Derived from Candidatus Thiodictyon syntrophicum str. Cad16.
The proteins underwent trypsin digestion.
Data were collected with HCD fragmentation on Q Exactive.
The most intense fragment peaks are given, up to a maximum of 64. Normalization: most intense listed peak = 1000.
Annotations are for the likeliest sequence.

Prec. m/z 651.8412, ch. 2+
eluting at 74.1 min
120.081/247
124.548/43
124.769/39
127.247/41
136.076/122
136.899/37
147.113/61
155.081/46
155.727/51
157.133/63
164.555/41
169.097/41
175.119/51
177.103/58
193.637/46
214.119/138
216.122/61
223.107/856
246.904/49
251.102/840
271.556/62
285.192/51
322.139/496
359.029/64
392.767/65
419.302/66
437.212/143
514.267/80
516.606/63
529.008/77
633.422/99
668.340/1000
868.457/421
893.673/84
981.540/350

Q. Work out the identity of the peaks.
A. 147.113 y1 +K | 514.267 y4 +YGF | 668.340 y6 +PG | 868.457 y8 +SL | 981.540 y9 +L | 251.102 b2 +SY | 322.139 b3 +A | 223.107 a2 | 155.081 internal PG | 120.081 F immonium | 136.076 Y immonium

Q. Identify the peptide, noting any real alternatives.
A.
  SYALSLPGYGFK (confidence 99%)

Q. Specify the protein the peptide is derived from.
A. Light-harvesting protein (THSYN_31030, A0A2K8UJL2), residues 50 to 61; number of other genes with the same peptide: 2.